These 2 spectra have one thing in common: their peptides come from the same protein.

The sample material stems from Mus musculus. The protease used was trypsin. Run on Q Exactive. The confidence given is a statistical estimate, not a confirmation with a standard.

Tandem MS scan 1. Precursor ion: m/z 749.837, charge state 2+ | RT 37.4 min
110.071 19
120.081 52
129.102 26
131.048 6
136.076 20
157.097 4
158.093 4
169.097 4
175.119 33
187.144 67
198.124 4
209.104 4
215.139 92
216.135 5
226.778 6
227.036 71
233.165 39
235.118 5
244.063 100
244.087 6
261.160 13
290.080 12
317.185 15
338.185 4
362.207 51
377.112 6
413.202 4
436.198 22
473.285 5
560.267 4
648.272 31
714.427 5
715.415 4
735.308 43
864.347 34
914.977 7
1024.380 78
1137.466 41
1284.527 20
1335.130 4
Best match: TLFIC[Carbamidomethyl]ESPDC[Carbamidomethyl]TR (prob. 99%)
Assignments: [(120.081, "immonium F"), (158.093, "y1-17"), (175.119, "y1"), (187.144, "a2"), (215.139, "b2"), (233.165, "LF-28 internal"), (261.160, "LF internal"), (290.080, "C[Carbamidomethyl]E internal"), (362.207, "b3"), (377.112, "C[Carbamidomethyl]ES internal"), (436.198, "y3"), (648.272, "y5"), (735.308, "y6"), (864.347, "y7"), (1024.380, "y8"), (1137.466, "y9"), (1284.527, "y10")]

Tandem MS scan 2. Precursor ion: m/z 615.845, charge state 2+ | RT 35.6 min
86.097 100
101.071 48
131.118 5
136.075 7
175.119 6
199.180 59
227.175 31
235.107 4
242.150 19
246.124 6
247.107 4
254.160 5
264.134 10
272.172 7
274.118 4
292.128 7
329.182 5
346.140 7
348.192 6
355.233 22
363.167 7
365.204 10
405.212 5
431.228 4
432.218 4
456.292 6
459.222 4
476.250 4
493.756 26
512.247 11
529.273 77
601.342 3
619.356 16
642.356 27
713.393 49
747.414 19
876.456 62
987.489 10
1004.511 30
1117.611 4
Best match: ILQYALPRQE (prob. 99%)
Assignments: [(86.097, "immonium L/I"), (101.071, "immonium Q"), (136.075, "immonium Y"), (199.180, "a2"), (227.175, "b2"), (235.107, "YA internal"), (242.150, "LQ internal"), (254.160, "PR internal"), (264.134, "QY-28 internal"), (292.128, "QY internal"), (348.192, "y6-18^2+"), (355.233, "b3"), (363.167, "QYA internal"), (405.212, "LQY internal"), (432.218, "y3"), (476.250, "LQYA internal"), (493.756, "y8-18^2+"), (512.247, "y4-17"), (529.273, "y4"), (642.356, "y5"), (713.393, "y6"), (876.456, "y7"), (987.489, "y8-17"), (1004.511, "y8")]

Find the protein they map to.
DNA (cytosine-5)-methyltransferase 3-like (Dnmt3l, Q9CWR8).

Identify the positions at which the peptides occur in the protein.
TLFICESPDCTR (138-149), ILQYALPRQE (302-311).

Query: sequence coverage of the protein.
Sequence coverage: 22/421 residues, 5%.